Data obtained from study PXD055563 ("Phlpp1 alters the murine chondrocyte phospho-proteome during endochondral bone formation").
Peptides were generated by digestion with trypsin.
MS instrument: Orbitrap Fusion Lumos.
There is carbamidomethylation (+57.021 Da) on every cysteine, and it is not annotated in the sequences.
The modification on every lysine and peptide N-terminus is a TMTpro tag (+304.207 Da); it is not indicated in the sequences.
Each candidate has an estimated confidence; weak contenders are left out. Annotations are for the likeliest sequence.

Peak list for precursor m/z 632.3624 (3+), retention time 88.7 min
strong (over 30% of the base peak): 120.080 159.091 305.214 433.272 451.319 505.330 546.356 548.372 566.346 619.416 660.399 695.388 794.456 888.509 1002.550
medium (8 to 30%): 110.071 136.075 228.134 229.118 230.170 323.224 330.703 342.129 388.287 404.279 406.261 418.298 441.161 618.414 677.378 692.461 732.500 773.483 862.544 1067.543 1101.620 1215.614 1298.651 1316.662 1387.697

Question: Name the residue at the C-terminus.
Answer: Lysine, symbol K.

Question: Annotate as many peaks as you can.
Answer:
* 451.319 = y_1
* 566.346 = y_2
* 695.388 = y_3
* 794.456 = y_4
* 433.272 = b_1
* 546.356 = b_2
* 660.399 = b_3
* 773.483 = b_4
* 888.509 = b_5
* 1002.550 = b_6
* 1101.620 = b_7
* 677.378 = y_3-H2O
* 228.134 = internal LN
* 229.118 = internal LD
* 305.214 = tag ion

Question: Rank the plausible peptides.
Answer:
#1 QLNLDNVVEDK | 99%

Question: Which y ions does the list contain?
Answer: y1, y2, y3 and y4.

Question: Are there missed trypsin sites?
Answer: Missed cleavages: none.

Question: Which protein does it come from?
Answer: Origin recognition complex subunit 4 (Orc4, O88708), residues 114 to 124 (other genes whose proteins hold it: 1).

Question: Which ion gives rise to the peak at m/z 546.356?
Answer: The identity of the m/z 546.356 peak is b_2: the first 2 residues (QL), charge 1+.